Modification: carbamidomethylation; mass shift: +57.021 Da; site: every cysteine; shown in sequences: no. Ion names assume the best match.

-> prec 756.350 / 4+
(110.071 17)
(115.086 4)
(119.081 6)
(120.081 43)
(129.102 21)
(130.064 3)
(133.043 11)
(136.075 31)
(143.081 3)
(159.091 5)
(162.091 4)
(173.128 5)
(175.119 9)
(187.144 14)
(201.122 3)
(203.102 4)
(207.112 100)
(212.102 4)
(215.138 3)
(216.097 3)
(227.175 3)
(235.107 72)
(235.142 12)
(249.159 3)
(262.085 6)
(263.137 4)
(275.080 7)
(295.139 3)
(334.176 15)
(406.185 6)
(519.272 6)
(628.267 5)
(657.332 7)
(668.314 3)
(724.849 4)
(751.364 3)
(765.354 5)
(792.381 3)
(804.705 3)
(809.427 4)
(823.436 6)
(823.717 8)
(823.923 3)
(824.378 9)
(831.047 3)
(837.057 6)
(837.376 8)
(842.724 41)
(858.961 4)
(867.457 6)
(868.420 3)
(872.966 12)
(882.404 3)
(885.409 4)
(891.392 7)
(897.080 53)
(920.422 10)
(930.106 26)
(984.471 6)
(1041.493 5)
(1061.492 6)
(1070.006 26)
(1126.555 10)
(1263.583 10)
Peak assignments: 175.119 = y1, 406.185 = y3, 519.272 = y4, 792.381 = y6, 668.314 = y10++, 724.849 = y11++, 920.422 = y14++, 984.471 = y15++, 1041.493 = y16++, 1070.006 = y17++, 1126.555 = y18++, 751.364 = y18+++, 804.705 = y19+++, 823.717 = y20+++, 1263.583 = y21++, 842.724 = y21+++, 897.080 = y22+++, 930.106 = y23+++, 235.107 = b2, 334.176 = b3, 1061.492 = y17-NH3++, 207.112 = a2, 227.175 = internal IL, 235.142 = internal VY-CO, 263.137 = internal VY, 275.080 = internal GGC, 120.081 = immonium F, 133.043 = immonium C(cam), 136.075 = immonium Y
What it could be: {"SFVYGGCLGNKNNYLREEECILACR": 0.90}
Modifications: only the fixed ones
Monoisotopic mass: 3021.3895 Da
Share of listed intensity explained: 72%
Bonds covered: 16 of 24
Precursor neutral mass: 3021.371 Da
Stretches of unproven order: S1-F2, N12-Y14, R16-E19, C20-I21, A23-C24

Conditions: Species sampled: Homo sapiens. Fragmentation by HCD.